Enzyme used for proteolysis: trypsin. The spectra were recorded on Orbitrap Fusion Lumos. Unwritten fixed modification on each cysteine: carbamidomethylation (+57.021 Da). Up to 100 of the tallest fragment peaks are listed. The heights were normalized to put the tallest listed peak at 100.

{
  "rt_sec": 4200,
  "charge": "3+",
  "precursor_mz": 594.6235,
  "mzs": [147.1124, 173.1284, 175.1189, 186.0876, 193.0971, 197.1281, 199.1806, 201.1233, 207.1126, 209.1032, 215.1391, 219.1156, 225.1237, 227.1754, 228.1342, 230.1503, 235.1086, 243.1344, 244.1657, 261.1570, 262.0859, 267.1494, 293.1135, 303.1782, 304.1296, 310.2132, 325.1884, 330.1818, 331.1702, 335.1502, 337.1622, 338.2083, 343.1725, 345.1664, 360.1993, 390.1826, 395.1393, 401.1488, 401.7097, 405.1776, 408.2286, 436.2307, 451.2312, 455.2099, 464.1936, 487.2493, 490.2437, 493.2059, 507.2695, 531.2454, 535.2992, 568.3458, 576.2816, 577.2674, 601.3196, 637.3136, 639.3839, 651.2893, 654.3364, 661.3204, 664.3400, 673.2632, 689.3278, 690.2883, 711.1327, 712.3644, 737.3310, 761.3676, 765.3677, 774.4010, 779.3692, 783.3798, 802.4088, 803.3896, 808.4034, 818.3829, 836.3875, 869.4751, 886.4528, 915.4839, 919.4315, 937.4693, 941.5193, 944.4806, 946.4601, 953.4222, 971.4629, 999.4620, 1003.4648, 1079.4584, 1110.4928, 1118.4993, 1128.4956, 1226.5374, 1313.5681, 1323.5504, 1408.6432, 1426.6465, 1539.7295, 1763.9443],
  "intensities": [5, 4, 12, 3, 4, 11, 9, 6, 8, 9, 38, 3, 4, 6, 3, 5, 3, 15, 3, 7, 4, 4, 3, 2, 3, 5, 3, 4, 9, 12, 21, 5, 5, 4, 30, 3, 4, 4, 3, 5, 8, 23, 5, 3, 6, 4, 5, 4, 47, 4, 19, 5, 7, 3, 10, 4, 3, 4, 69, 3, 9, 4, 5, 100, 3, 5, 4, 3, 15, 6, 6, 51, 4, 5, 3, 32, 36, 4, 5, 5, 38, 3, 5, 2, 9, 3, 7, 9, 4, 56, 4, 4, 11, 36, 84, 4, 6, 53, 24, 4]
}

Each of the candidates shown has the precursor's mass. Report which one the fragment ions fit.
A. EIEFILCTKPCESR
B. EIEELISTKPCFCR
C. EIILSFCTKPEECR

C
Looking at matched b and y ions, we get 3 for A, 5 for B and 12 for C.

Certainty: very high, 99%
Peak annotations: {"173.1284": "internal LS-CO", "175.1189": "y1", "199.1806": "internal II-CO", "201.1233": "internal LS", "207.1126": "internal SF-CO", "215.1391": "a2", "225.1237": "b2-H2O", "227.1754": "internal II", "230.1503": "internal TK", "235.1086": "internal SF", "243.1344": "b2", "262.0859": "internal CT", "335.1502": "y2", "338.2083": "b3-H2O", "390.1826": "internal CTK", "395.1393": "internal SFC", "464.1936": "y3", "673.2632": "y5-NH3", "690.2883": "y5", "761.3676": "y12-H2O++", "818.3829": "y6", "919.4315": "y7", "1079.4584": "y8", "1226.5374": "y9", "1313.5681": "y10", "1408.6432": "y11-H2O", "1426.6465": "y11", "1539.7295": "y12"}